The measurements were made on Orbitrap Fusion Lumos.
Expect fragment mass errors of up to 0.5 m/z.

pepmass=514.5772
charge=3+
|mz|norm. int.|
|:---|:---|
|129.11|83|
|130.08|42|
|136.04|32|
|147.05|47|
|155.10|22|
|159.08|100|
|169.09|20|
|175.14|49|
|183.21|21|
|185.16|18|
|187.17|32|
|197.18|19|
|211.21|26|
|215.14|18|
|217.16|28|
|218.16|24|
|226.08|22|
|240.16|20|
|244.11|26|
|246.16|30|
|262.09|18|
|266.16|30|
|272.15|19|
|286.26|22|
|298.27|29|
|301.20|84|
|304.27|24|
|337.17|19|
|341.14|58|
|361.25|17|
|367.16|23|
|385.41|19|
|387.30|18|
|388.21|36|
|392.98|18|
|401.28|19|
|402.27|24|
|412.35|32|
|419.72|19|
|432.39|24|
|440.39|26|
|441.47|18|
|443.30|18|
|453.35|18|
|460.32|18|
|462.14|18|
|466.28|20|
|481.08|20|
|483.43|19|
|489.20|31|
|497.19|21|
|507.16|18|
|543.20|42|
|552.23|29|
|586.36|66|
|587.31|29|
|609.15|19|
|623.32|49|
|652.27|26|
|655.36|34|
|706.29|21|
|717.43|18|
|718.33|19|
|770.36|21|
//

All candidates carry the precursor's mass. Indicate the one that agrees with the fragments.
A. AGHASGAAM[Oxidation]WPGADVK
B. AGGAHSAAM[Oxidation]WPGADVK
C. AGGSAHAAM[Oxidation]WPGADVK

A: AGHASGAAM[Oxidation]WPGADVK.

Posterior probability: 0.99
Fragment annotation: 159.08 is imm W | 129.11 is b2 | 586.36 is y6 | 623.32 is b8 | 147.05 is y1 | 489.20 is y5 | 266.16 is b3 | 246.16 is y2 | 587.31 is y6 iso1 | 552.23 is b7 | 432.39 is y4 | 770.36 is b9 | 169.09 is b4++ | 337.17 is b4 | 460.32 is y8++ | 361.25 is y3